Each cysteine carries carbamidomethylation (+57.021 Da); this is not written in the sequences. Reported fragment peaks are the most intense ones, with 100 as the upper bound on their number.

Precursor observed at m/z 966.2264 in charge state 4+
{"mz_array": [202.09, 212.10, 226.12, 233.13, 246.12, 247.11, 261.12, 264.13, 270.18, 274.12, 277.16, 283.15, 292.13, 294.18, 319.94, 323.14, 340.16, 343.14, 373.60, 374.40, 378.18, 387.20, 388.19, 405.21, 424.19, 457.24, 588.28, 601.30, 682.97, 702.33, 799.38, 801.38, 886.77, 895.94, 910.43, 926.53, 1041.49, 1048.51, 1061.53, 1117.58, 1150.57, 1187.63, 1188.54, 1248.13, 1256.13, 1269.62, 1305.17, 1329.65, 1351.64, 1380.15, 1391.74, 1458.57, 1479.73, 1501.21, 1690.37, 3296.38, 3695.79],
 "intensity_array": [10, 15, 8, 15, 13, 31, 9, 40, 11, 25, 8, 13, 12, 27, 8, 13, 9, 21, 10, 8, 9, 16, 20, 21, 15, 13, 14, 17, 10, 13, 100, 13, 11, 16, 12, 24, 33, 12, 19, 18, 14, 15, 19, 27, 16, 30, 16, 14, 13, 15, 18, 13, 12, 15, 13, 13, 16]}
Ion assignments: 212.10 [int(PN)] | 226.12 [int(QP)] | 233.13 [int(YP-CO)] | 261.12 [int(YP)] | 264.13 [a2+] | 274.12 [b2-H2O+] | 277.16 [y2-NH3+] | 292.13 [b2+] | 294.18 [y2+] | 340.16 [int(NQP)] | 343.14 [int(PNM)] | 387.20 [b3-H2O+] | 388.19 [b3-NH3+] | 405.21 [b3+] | 424.19 [int(PYY)] | 457.24 [y3+] | 588.28 [y4+] | 601.30 [b5-H2O+] | 702.33 [y5+] | 799.38 [y6+] | 910.43 [y7-NH3+] | 1041.49 [y8+] | 1117.58 [b19-NH3++] | 1188.54 [y9+] | 1256.13 [b21++] | 1351.64 [y10+] | 1501.21 [y24++]
Peptide: QYIVDNKPFGYPFDRPVTLPYYFNQPNMYFK
Certainty: 0.90
Competing matches: nothing close
Modifications: none | Calculated mass: 3860.8701 Da | Mass error: +1.6 ppm | Intensity explained: 55% | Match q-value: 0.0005 | Measured neutral mass: 3860.876 Da

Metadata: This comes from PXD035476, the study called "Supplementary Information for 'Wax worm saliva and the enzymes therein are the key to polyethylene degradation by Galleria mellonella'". The biological material was derived from Galleria mellonella. Sample conditions: material: saliva; time: larva; medium: beeswax. Proteolytic enzyme: trypsin. These spectra were measured on Q Exactive HF.